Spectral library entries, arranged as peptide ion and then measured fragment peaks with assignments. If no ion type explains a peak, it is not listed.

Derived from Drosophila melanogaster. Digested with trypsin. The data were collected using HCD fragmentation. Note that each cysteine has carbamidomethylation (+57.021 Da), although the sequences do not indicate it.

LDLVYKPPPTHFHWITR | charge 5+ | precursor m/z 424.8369
<pre>
110.072 / 17 immonium H
120.082 / 14 immonium F
136.076 / 28 immonium Y
159.092 / 15 immonium W
175.120 / 10 y(1)
195.114 / 5 int PP
201.124 / 100 a(2)
229.119 / 29 b(2)
276.168 / 10 y(2)
285.136 / 4 int HF
292.167 / 20 int YK
328.187 / 6 int DLV
342.204 / 7 b(3)
389.251 / 12 y(3)
463.581 / 4 y(11)(3+)
498.763 / 4 y(7)(2+)
549.284 / 3 y(8)(2+)
575.333 / 20 y(4)
597.815 / 15 y(9)(2+)
646.342 / 26 y(10)(2+)
685.865 / 4 y(11)-H2O(2+)
686.364 / 5 y(11)-H2O(2+) M+1
694.868 / 41 y(11)(2+)
712.393 / 13 y(5)
859.457 / 11 y(6)
996.515 / 5 y(7)
1194.619 / 9 y(9)
</pre>
Match probability: 99%

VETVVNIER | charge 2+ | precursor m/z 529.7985
<pre>
102.056 / 13 immonium E
175.120 / 38 y(1)
201.124 / 63 a(2)
229.119 / 41 b(2)
266.151 / 5 y(4)(2+)
287.136 / 3 y(2)-NH3
304.163 / 5 y(2)
312.157 / 16 b(3)-H2O
330.167 / 11 b(3)
411.226 / 4 b(4)-H2O
417.247 / 6 y(3)
514.262 / 5 y(4)-NH3
613.335 / 3 y(5)-NH3
630.360 / 70 y(5)
729.428 / 25 y(6)
830.477 / 100 y(7)
941.510 / 10 y(8)-H2O
959.521 / 17 y(8)
</pre>
Match probability: 99%

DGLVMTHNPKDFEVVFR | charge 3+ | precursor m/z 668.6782
<pre>
104.054 / 22 immonium M
110.072 / 39 immonium H
120.081 / 33 immonium F
173.057 / 22 b(2)
175.120 / 59 y(1)
258.146 / 31 a(3)
286.141 / 100 b(3)
484.200 / 23 int MTHN
520.327 / 25 y(4)
744.884 / 18 y(12)(2+)
796.440 / 43 y(6)
810.408 / 59 y(13)(2+)
859.943 / 47 y(14)(2+)
911.469 / 40 y(7)
1136.617 / 84 y(9)
</pre>
Match probability: 99%

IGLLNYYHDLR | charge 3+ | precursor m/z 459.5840
<pre>
110.072 / 19 immonium H
136.076 / 49 immonium Y
143.118 / 43 a(2)
171.114 / 50 b(2)
175.120 / 31 y(1)
284.198 / 19 b(3)
288.204 / 100 y(2)
403.232 / 19 y(3)
540.287 / 44 y(4)
703.357 / 62 y(5)
866.419 / 59 y(6)
963.436 / 13 y(7)-NH3
980.460 / 63 y(7)
1093.552 / 13 y(8)
</pre>
Match probability: 99%